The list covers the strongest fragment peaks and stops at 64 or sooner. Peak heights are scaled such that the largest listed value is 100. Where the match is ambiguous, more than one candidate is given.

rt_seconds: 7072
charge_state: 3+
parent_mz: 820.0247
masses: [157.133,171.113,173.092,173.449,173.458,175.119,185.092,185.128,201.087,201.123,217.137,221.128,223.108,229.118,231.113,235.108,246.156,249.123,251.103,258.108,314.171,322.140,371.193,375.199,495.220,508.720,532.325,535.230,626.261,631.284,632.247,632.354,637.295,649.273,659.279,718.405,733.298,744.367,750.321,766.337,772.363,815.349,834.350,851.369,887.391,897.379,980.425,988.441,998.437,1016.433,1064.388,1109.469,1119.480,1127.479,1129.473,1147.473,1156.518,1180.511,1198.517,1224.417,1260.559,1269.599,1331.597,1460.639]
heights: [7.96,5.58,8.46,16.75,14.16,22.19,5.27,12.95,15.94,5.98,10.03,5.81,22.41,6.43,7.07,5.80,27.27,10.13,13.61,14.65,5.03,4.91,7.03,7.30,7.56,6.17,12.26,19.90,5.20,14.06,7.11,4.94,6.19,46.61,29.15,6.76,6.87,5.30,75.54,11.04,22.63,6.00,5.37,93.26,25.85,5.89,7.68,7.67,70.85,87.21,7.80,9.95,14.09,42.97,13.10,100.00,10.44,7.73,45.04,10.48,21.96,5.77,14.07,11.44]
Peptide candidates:
  SYAAEHIDEMIAEFTTNC[Carbamidomethyl]EAR: toss-up, 50%
  SYAAEHLDEMIAEFTTNC[Carbamidomethyl]EAR: toss-up, 50%
The I/L forms fit the peaks equally well.
Ions assigned under the best match: 1147.473 b10, 851.369 y7, 1016.433 b9, 750.321 y6, 998.437 y8, 649.273 y5, 1198.517 y10, 1127.479 y9, 659.279 b6, 246.156 y2, 887.391 b8, 772.363 b7, 223.108 a2, 175.119 y1, 1260.559 b11, 535.230 y4, 201.087 internal AE, 1119.480 a10, 1331.597 b12, 631.284 a6, 251.103 b2, 1129.473 b10-18, 185.128 internal IA, 1460.639 b13, 249.123 internal FT, 1109.469 y9-18, 173.092 internal AE-28, 157.133 internal IA-28, 1180.511 y10-18, 980.425 y8-18, 988.441 a9, 495.220 internal EHID, 375.199 y3, 632.247 y5-17, 231.113 internal FT-18, 733.298 y6-17, 229.118 internal ID, 508.720 b9^2, 201.123 internal ID-28, 221.128 internal FT-28, 235.108 internal YA, 834.350 y7-17, 744.367 a7, 314.171 internal IAE, 322.140 b3

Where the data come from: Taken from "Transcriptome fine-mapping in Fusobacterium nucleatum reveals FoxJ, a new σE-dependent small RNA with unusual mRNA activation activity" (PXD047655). The sample was sourced from Fusobacterium nucleatum subsp. nucleatum ATCC 23726. Protein digestion was performed with trypsin. Instrument used: Orbitrap Fusion. Fragmentation used: HCD.